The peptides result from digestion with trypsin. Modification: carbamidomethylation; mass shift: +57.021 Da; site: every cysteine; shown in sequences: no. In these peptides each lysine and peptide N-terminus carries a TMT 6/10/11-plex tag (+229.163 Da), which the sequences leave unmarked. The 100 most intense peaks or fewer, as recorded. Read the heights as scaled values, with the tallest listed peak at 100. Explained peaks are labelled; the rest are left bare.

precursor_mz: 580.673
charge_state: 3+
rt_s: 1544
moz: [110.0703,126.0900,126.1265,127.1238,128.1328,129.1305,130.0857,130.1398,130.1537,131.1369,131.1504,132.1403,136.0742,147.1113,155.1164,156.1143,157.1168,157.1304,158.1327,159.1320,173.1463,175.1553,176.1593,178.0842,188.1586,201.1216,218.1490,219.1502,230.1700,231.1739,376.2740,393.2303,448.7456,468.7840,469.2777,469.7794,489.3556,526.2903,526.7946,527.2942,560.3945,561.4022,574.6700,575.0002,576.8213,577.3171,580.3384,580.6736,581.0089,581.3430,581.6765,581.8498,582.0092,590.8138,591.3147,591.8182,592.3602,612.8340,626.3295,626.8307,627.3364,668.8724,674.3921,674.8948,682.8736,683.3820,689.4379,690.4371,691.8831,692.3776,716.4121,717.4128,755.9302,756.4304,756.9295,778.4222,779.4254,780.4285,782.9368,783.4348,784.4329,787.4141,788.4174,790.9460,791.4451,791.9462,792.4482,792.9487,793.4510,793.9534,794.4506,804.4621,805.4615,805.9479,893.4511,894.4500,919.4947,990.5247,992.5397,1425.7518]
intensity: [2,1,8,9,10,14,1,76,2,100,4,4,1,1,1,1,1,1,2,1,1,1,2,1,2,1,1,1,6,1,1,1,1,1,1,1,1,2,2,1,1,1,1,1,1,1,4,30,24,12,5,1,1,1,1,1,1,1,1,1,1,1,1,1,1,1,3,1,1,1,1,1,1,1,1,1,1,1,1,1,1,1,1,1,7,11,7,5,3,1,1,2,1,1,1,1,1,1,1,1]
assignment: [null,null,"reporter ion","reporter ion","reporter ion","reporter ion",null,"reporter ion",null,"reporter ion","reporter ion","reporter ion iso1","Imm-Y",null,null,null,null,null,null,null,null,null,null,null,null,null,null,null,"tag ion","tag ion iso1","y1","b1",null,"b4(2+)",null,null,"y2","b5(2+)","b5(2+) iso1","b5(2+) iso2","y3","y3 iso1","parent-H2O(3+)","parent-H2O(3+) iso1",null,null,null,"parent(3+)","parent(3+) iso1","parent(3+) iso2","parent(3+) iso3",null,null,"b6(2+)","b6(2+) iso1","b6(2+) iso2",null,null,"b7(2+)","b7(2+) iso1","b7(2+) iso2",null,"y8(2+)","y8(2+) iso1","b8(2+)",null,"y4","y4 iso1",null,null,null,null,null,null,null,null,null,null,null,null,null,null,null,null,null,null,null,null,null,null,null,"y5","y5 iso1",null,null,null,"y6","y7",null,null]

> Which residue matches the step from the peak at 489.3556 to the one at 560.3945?
Here the gap is 71.0389, a match for alanine (A) with its residue mass of 71.0371.

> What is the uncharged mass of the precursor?
The value is 1738.997 Da, the product of (m/z − 1.00728) and 3.

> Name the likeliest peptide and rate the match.
YKADDEALK (99%)

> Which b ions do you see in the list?
b1, b4, b5, b6, b7 and b8.